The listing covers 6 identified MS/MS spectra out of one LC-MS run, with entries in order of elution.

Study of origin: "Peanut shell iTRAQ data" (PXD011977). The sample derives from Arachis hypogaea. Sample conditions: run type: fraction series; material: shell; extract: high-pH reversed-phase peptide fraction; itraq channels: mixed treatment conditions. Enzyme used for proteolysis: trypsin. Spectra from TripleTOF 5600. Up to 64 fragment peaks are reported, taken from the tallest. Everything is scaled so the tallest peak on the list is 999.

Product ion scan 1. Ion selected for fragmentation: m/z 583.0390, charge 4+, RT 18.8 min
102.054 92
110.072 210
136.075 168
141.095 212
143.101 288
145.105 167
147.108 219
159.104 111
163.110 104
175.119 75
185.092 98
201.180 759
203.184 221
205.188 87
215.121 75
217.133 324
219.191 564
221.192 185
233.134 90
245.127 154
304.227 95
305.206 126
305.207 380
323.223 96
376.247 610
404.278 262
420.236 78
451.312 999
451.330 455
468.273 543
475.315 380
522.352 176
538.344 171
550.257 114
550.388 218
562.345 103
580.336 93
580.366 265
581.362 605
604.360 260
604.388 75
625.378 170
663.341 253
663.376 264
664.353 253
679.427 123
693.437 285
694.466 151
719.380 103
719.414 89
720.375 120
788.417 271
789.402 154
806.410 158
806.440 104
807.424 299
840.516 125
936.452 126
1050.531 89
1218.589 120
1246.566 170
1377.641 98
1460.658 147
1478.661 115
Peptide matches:
* [iTRAQ8plex]-NMDRDYFMTAEEAK[iTRAQ8plex] [good, 90%]
Modified residues: an iTRAQ 8-plex tag on the N-terminus and an iTRAQ 8-plex tag on K14
Chemical formula: C86[13C]14H157N25[15N]2O32S2
Error: -3.0 ppm
Protein's organism: Arachis hypogaea
Measured neutral mass: 2328.127 Da
Stretches of unproven order: N1-D5, A10-E12
Annotation: {"451.312": "y1", "522.352": "y2", "936.452": "b5", "550.257": "b6^2", "1246.566": "b7", "1377.641": "b8", "1478.661": "b9", "1460.658": "b9-18", "102.054": "imm E", "136.075": "imm Y"}

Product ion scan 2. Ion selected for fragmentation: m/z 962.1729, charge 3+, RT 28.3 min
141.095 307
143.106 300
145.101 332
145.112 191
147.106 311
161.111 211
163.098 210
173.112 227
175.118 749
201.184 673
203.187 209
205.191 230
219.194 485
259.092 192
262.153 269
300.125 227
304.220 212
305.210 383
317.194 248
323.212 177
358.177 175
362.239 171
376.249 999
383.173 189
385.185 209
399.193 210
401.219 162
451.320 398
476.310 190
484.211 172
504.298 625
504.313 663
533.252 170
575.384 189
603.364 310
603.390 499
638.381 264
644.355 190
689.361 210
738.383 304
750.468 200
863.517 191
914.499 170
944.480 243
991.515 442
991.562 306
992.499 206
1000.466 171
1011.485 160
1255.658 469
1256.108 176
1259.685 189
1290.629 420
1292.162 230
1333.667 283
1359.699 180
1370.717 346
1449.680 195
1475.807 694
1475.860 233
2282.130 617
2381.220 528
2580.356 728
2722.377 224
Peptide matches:
* [iTRAQ8plex]-AQVFISC[Carbamidomethyl]PSDVTGARPSYVGAIER [good, 90%]
Modified residues: an iTRAQ 8-plex tag on the N-terminus and carbamidomethylation on C7
Chemical formula: C119[13C]7H202N35[15N]O39S
Error: +3.9 ppm
Protein's organism: Arachis hypogaea
Measured neutral mass: 2883.497 Da
Stretches of unproven order: F4-I5, S6-D10, V11-R15, P16-E23
Annotation: {"175.118": "y1", "991.515": "y9", "1475.807": "y14", "1011.485": "y19^2", "2282.130": "y21", "2381.220": "y22", "376.249": "b1", "504.313": "b2", "863.517": "b5", "1359.699": "y13-17", "476.310": "a2", "575.384": "a3", "305.210": "tag ion"}

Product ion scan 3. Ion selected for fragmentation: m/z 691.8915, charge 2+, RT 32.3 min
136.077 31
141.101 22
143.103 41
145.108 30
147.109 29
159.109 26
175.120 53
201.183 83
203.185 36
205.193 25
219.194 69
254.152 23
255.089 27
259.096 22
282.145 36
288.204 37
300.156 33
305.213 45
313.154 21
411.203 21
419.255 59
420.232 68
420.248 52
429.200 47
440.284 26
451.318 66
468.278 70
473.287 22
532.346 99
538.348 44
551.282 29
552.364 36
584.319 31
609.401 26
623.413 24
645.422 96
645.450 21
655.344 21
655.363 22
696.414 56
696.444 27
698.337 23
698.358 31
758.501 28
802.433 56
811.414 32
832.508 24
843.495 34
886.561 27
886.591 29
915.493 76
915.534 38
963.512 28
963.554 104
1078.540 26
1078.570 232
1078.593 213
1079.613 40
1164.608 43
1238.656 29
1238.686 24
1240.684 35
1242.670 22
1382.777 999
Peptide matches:
* [iTRAQ8plex]-DMFLVANIR [good, 90%]
Modified residues: an iTRAQ 8-plex tag on the N-terminus
Chemical formula: C55[13C]7H103N16[15N]O16S
Error: -0.7 ppm
Measured neutral mass: 1381.768 Da
Stretches of unproven order: L4-V5, A6-N7
Annotation: {"175.120": "y1", "288.204": "y2", "473.287": "y4", "832.508": "y7", "963.554": "y8", "420.248": "b1", "551.282": "b2", "698.358": "b3", "1078.570": "b7-17", "1382.777": "precursor", "305.213": "tag ion"}

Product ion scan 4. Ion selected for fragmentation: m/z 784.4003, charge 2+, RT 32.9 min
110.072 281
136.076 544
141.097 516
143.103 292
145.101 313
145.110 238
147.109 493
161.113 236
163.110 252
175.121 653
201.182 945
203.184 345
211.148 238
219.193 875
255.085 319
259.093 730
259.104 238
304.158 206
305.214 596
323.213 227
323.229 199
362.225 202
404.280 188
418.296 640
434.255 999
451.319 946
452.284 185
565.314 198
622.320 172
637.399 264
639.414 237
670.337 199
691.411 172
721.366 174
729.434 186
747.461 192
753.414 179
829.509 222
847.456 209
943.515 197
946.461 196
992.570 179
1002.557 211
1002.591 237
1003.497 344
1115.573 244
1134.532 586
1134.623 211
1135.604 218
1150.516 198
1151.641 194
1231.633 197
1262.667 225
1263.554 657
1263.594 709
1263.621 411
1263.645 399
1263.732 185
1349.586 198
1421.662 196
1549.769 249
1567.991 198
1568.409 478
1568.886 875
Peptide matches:
* [iTRAQ8plex]-EMGYLFGQYR [firm, 99%]
Modified residues: an iTRAQ 8-plex tag on the N-terminus
Chemical formula: C65[13C]7H106N17[15N]O19S
Error: +3.4 ppm
Measured neutral mass: 1566.786 Da
Stretches of unproven order: Y4-L5, F6-Y9
Annotation: {"175.121": "y1", "670.337": "y5", "946.461": "y7", "1003.497": "y8", "1134.532": "y9", "434.255": "b1", "622.320": "b3", "136.076": "imm Y", "305.214": "tag ion"}

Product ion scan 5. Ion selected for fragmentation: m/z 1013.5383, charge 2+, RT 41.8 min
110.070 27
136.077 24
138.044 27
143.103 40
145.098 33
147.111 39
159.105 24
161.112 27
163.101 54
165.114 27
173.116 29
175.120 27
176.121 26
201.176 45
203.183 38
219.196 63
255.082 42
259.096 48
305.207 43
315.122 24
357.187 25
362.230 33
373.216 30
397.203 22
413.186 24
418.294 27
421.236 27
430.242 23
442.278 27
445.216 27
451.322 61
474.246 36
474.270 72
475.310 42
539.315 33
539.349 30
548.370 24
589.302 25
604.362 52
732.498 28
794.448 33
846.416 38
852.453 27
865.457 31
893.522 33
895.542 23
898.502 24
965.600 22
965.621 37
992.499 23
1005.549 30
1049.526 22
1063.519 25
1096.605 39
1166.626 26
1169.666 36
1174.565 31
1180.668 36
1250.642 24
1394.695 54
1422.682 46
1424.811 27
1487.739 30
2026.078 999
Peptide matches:
* [iTRAQ8plex]-GLETFSQLAWDTPTR [good, 90%]
Modified residues: an iTRAQ 8-plex tag on the N-terminus
Chemical formula: C84[13C]7H140N23[15N]O28
Error: +7.2 ppm
Protein's organism: Arachis hypogaea
Measured neutral mass: 2025.062 Da
Stretches of unproven order: T4-F5, S6-L8, A9-W10, P13-T14
Annotation: {"175.120": "y1", "373.216": "y3", "474.270": "y4", "589.302": "y5", "846.416": "y7", "1174.565": "y10", "1422.682": "y12", "362.230": "b1", "475.310": "b2", "604.362": "b3", "1180.668": "b8"}

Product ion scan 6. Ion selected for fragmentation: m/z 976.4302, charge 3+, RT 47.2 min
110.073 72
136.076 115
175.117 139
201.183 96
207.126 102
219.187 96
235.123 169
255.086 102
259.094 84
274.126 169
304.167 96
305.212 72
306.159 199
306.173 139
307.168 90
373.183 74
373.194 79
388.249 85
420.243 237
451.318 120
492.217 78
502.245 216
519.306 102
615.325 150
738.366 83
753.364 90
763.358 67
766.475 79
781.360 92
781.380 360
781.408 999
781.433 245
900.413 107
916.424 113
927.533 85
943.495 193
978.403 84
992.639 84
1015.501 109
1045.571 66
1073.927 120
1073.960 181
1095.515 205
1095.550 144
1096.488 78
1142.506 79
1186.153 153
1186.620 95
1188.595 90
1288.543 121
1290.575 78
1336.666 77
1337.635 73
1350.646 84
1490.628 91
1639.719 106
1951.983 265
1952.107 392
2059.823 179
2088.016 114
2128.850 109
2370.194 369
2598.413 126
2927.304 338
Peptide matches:
* [iTRAQ8plex]-DVFDPHGYDSSDFYDEIEADMR [firm, 99%]
Modified residues: an iTRAQ 8-plex tag on the N-terminus
Chemical formula: C121[13C]7H179N30[15N]O46S
Error: +4.8 ppm
Protein's organism: Arachis hypogaea
Measured neutral mass: 2926.269 Da
Stretches of unproven order: F3-D4, P5-H6, G7-D9, S11-D12, F13-Y14, D15-E18, A19-D20
Annotation: {"175.117": "y1", "306.159": "y2", "492.217": "y4", "978.403": "y8", "1288.543": "y10", "1490.628": "y12", "1073.927": "y18^2", "420.243": "b1", "519.306": "b2", "781.408": "b4", "1015.501": "b6", "1350.646": "b9", "1639.719": "b12", "2128.850": "y18-18", "110.073": "imm H", "136.076": "imm Y", "305.212": "tag ion"}